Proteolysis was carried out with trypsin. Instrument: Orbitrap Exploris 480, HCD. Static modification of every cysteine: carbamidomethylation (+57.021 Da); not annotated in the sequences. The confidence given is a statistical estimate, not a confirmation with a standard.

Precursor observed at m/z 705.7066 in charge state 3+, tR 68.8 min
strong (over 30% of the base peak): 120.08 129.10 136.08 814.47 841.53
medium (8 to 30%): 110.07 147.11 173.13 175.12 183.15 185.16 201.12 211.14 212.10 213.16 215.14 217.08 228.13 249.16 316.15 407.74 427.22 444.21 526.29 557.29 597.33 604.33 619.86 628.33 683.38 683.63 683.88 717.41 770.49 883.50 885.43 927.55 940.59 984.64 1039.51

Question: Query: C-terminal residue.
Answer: Lysine, written K.

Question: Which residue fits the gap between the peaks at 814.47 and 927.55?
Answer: The residue mass of leucine or isoleucine (L/I) is 113.08, which matches the gap of 113.08.

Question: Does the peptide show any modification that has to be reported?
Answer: No, none.

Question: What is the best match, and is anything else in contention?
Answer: TDVQIAQEATMLPISEVAAK
Reliability: 0.99

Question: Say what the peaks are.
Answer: 147.11 is y1; 604.33 is y6; 717.41 is y7; 814.47 is y8; 407.74 is y8++; 927.55 is y9; 217.08 is b2; 316.15 is b3; 444.21 is b4; 557.29 is b5; 628.33 is b6; 885.43 is b8; 129.10 is y1-H2O; 201.12 is y2-NH3; 1039.51 is b10-H2O; 427.22 is int. PISE; 526.29 is int. PISEV; 597.33 is int. PISEVA

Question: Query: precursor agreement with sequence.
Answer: The calculated value is m/z 705.7049, and the resulting error is +2.4 ppm.

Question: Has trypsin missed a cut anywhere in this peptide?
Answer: Zero missed sites.

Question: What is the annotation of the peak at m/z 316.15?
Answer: mz=316.15; ion=b3; description=the first 3 residues (TDV), charge 1+